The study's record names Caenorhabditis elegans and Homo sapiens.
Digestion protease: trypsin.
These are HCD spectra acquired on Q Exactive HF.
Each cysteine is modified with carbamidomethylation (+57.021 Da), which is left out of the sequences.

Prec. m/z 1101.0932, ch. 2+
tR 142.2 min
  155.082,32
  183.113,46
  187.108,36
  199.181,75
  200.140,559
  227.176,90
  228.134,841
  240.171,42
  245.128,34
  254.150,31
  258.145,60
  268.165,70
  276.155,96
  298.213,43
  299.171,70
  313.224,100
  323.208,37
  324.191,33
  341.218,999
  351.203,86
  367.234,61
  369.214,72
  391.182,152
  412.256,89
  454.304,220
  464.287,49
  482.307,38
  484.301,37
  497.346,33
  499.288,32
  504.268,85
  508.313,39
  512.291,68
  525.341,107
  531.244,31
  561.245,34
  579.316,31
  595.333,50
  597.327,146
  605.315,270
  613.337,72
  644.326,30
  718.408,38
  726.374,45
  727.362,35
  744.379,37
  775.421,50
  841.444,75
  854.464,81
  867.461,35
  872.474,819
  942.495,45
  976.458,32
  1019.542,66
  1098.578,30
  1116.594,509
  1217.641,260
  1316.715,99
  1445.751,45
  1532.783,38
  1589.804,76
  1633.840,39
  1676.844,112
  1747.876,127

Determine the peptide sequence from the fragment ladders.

Taking the precursor at m/z 1101.0932 with its charge of 2+, we get a neutral mass of 2200.172 Da.

y series, C-terminal residue first, counted from water plus a proton (19.018):
y2 276.155: +257.137 = a gap (could be E + K, or R + T, in either order)
y3 391.182: +115.027 = D
y4 504.268: +113.086 = L/I
y5 605.315: +101.047 = T
y7 775.421: +170.106 = a gap (could be A + V, or G + L/I, in either order)
y8 872.474: +97.053 = P
y9 1019.542: +147.068 = F
y10 1116.594: +97.052 = P
y11 1217.641: +101.047 = T
y12 1316.715: +99.074 = V
y13 1445.751: +129.036 = E
y14 1532.783: +87.032 = S
y15 1589.804: +57.021 = G
y16 1676.844: +87.040 = S
y17 1747.876: +71.032 = A
Delta (MH+ - last y): 453.30 = an unread stretch

b series (read from the N-terminus; start 1.007, a proton):
b2 228.134: +227.127 = a gap (could be A + R, or L/I + N, or Q + V, in either order)
b3 341.218: +113.084 = L/I
b4 454.304: +113.086 = L/I
b5 525.341: +71.037 = A

Combined: <gap 227.127>LLASGSEVTPFP<gap 170.106>TLD<gap 257.137>. These steps give only the mass of each gap. I and L are not distinguished.

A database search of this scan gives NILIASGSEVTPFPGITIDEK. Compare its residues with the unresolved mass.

- NI: calculated 227.127, observed 227.127
- GI: calculated 170.106, observed 170.106
- EK: calculated 257.138, observed 257.137
Its calculated mass is 2200.163 Da, and the precursor gives 2200.172.

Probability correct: 99%
Interpreted peaks:
internal PG 155.082
internal IL-28 199.181
a(2) 200.140
internal IL 227.176
b(2) 228.134
internal PF 245.128
y(2)-18 258.145
internal PGI 268.165
y(2) 276.155
internal LIA 298.213
a(3) 313.224
b(3)-18 323.208
b(3)-17 324.191
b(3) 341.218
internal PGIT 369.214
y(3) 391.182
b(4) 454.304
a(5) 497.346
y(4) 504.268
b(5)-17 508.313
internal PFPGI 512.291
b(5) 525.341
internal PGITID 597.327
y(5) 605.315
internal PFPGIT 613.337
y(7) 775.421
y(8)-18 854.464
b(9)-18 867.461
y(8) 872.474
y(9) 1019.542
y(10)-18 1098.578
y(10) 1116.594
y(11) 1217.641
y(12) 1316.715
y(13) 1445.751
y(14) 1532.783
y(15) 1589.804
y(16) 1676.844
y(17) 1747.876